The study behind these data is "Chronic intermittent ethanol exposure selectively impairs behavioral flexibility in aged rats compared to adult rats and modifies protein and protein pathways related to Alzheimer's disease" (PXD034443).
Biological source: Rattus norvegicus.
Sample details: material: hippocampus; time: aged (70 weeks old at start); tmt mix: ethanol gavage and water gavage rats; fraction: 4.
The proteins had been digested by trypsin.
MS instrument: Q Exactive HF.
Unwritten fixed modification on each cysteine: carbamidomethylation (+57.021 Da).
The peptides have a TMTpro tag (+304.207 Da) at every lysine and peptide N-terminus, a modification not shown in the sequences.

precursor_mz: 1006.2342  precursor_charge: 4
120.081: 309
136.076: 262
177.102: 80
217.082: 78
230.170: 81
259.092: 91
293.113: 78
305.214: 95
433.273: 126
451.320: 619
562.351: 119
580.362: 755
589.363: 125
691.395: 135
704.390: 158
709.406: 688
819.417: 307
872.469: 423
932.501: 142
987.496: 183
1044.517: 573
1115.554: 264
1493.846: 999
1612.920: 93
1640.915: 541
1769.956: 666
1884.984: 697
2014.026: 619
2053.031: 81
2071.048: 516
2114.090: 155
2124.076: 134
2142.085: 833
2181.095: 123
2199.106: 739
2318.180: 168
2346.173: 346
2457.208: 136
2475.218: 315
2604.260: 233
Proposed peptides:
  QGVDDIEKFEDEGAGFEESSEAGDYEEK - 0.99
Formula: C155[13C]21H264N34[15N]6O66
Precursor mass error: +0.5 ppm
Assignments: 451.320: y_1, 580.362: y_2, 709.406: y_3, 872.469: y_4, 987.496: y_5, 1044.517: y_6, 1115.554: y_7, 433.273: b_1, 589.363: b_3, 704.390: b_4, 819.417: b_5, 932.501: b_6, 1493.846: b_8, 1640.915: b_9, 1769.956: b_10, 1884.984: b_11, 2014.026: b_12, 2071.048: b_13, 2142.085: b_14, 2199.106: b_15, 2346.173: b_16, 2475.218: b_17, 2604.260: b_18, 562.351: y_2-H2O, 691.395: y_3-H2O, 2053.031: b_13-H2O, 2124.076: b_14-H2O, 2181.095: b_15-H2O, 2457.208: b_17-H2O, 1612.920: a_9, 2114.090: a_14, 2318.180: a_16, 217.082: int(ES), 259.092: int(EE), 293.113: int(YE), 120.081: Imm-F, 136.076: Imm-Y, 305.214: intact tag